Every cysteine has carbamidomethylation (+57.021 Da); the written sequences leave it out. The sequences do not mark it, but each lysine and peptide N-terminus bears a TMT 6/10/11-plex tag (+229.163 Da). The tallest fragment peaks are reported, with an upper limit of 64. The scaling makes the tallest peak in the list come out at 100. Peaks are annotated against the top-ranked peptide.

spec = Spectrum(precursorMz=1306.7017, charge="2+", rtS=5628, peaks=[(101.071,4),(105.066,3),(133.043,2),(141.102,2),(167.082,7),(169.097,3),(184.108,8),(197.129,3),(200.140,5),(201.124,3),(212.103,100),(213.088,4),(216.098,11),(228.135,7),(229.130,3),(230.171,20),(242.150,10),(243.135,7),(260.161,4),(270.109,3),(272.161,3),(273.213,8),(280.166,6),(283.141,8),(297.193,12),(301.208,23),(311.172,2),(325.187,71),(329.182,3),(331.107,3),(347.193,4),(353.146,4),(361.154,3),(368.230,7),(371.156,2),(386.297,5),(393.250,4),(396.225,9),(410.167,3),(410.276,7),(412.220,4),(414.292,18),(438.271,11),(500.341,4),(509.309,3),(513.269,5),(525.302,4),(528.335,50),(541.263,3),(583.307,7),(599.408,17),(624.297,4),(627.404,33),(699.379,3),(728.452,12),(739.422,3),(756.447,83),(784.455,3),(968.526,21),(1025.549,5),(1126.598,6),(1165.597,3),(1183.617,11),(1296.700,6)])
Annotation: 260.161 y2 | 347.193 y3 | 784.455 y7 | 301.208 b1 | 414.292 b2 | 528.335 b3 | 627.404 b4 | 756.447 b5 | 968.526 b7 | 1025.549 b8 | 1126.598 b9 | 1183.617 b10 | 1296.700 b11 | 242.150 y2-H2O | 243.135 y2-NH3 | 329.182 y3-H2O | 739.422 b5-NH3 | 1165.597 b10-H2O | 273.213 a1 | 386.297 a2 | 500.341 a3 | 599.408 a4 | 728.452 a5 | 141.102 AP-CO internal | 169.097 AP internal | 184.108 PN-CO internal | 200.140 LN-CO internal | 201.124 SL internal | 212.103 PN internal | 213.088 PD internal | 216.098 SQ internal | 228.135 LN internal | 270.109 PDG internal | 272.161 TGL internal | 283.141 APN internal | 325.187 PNI internal | 361.154 CSL internal | 371.156 PDGT internal | 396.225 LAPN internal | 438.271 PNIL internal | 525.302 PNILS internal | 541.263 PDGTGL internal | 101.071 imm Q | 133.043 imm C(cam) | 230.171 tag ion
Plausible peptides: {"ALNVEPDGTGLTCSLAPNILSQL": "99%"}
Modified residues: only the fixed ones; Calculated mass: 2611.3730 Da; Error: +6.1 ppm; Explained intensity: 88%; Taxon: Mus musculus; Residues the ladder does not order: P6-D7, T12-A16, P17-L20, Q22-L23

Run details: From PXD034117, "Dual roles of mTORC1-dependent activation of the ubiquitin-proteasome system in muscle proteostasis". Taxon: Mus musculus. Conditions of this sample: material: skeletal muscle. Digest: trypsin. MS/MS acquired on Q Exactive HF.